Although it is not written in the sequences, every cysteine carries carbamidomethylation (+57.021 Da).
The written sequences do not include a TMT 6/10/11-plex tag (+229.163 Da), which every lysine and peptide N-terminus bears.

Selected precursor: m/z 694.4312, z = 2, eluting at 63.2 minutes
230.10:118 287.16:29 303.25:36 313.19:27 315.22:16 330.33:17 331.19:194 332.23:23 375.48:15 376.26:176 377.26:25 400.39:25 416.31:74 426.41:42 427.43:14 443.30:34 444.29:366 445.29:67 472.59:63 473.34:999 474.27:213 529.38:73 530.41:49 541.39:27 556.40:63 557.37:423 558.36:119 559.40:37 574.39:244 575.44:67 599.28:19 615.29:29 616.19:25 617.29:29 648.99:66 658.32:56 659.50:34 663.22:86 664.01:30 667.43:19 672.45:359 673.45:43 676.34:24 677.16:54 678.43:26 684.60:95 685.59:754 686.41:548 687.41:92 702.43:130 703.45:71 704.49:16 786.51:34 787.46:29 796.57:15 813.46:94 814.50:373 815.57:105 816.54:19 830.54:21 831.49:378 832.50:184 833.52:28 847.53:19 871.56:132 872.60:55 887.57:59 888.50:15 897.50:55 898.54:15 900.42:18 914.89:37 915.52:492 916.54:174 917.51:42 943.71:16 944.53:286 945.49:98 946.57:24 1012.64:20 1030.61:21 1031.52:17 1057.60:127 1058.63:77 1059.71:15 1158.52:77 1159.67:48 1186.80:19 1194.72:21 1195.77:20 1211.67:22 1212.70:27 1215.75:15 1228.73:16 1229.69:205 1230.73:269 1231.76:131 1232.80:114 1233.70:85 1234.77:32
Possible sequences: {"TLIEQTPK": "99%"}
Modifications: only the fixed ones
Formula: C57[13C]8H112N12[15N]2O18
Calculated mass: 1386.8488 Da
Error: -0.7 ppm
Bonds covered: 7 of 7
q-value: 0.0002
Protein match: DUF3318 domain-containing protein (Synpcc7942_0710, Q31QC7)
Residues: 181-188
Organism: Synechococcus elongatus
Observed mass: 1386.848 Da
Order not fixed by the main ion series: none
Peak assignments: a(1) (303.25), b(1) (331.19), y(1) (376.26), y(1) isotope (377.26), b(2)-H2O (426.41), b(2)-H2O isotope (427.43), b(2) (444.29), b(2) isotope (445.29), y(2) (473.34), y(2) isotope (474.27), y(3)-H2O (556.40), b(3) (557.37), b(3) isotope (558.36), y(3) (574.39), y(3) isotope (575.44), prec-H2O 2+ (685.59), y(4) (702.43), y(4) isotope (703.45), a(5) (786.51), y(5)-H2O (813.46), b(5) (814.50), b(5) isotope (815.57), y(5) (831.49), y(5) isotope (832.50), a(6) (887.57), b(6)-H2O (897.50), b(6) (915.52), b(6) isotope (916.54), y(6) (944.53), y(6) isotope (945.49), b(7) (1012.64), y(7) (1057.60), y(7) isotope (1058.63)

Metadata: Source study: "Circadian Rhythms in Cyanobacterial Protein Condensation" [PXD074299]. The biological material was derived from Synechococcus elongatus PCC 7942 = FACHB-805. Conditions of this sample: strain: PCC 7942; time: dusk; extract: insoluble pellet fraction. Peptides were produced with trypsin as the protease. MS/MS on Orbitrap Fusion Lumos, fragmentation by CID. Low-resolution MS/MS; allow 0.5 m/z on fragment masses.